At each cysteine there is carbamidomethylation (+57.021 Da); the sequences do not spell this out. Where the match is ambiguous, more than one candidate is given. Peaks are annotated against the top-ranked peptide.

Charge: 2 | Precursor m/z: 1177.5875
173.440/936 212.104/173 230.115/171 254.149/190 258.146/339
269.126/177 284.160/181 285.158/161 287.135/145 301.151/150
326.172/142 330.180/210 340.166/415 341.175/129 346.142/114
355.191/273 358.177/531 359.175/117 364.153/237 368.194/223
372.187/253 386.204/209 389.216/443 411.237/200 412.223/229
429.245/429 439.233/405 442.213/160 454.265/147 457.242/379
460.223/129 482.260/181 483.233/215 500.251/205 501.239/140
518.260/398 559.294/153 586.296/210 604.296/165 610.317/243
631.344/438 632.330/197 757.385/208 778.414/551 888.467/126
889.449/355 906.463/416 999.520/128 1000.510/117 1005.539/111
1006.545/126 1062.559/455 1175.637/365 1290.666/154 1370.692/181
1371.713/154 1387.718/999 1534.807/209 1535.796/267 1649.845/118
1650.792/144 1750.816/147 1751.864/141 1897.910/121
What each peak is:
212.104: GAT-H2O internal
230.115: GAT internal
258.146: y2-NH3
285.158: GVQ internal
287.135: GATG internal
301.151: b4
326.172: PDL internal
330.180: a5
340.166: b5-H2O
346.142: FTD-H2O internal
358.177: b5
364.153: FTD internal
372.187: y3-NH3
389.216: y3
429.245: a6
439.233: b6-H2O
457.242: b6
482.260: PDLGV internal
500.251: y4-H2O
501.239: y4-NH3
518.260: y4
586.296: b7-H2O
610.317: PDLGVQ internal
631.344: y5
778.414: y6
888.467: y7-H2O
889.449: y7-NH3
906.463: y7
1005.539: y8
1006.545: y8 iso1
1062.559: y9
1175.637: y10
1290.666: y11
1370.692: y12-NH3
1387.718: y12
1534.807: y13
1649.845: y14
1897.910: y16
Candidate: AGATGVFTDFPDLGVQFLENQK, probability 0.98
Theoretical neutral mass: 2353.1590 Da | Error: +0.6 ppm | Share of listed intensity explained: 67% | Cleavages seen: 15 of 21 | Protein match: glycerophosphodiester phosphodiesterase (glpQ, D5REY0) | Location: 333-354 | Taxon: Fusobacterium nucleatum

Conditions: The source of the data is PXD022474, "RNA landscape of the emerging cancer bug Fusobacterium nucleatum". The analysed material came from Fusobacterium nucleatum subsp. nucleatum ATCC 23726. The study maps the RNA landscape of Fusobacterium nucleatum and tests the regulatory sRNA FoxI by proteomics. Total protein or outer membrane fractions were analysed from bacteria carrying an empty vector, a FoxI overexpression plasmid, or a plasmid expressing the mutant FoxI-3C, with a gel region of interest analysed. Sample details: strain: ATCC 23726. Digested with trypsin. Acquisition: HCD on Orbitrap Fusion.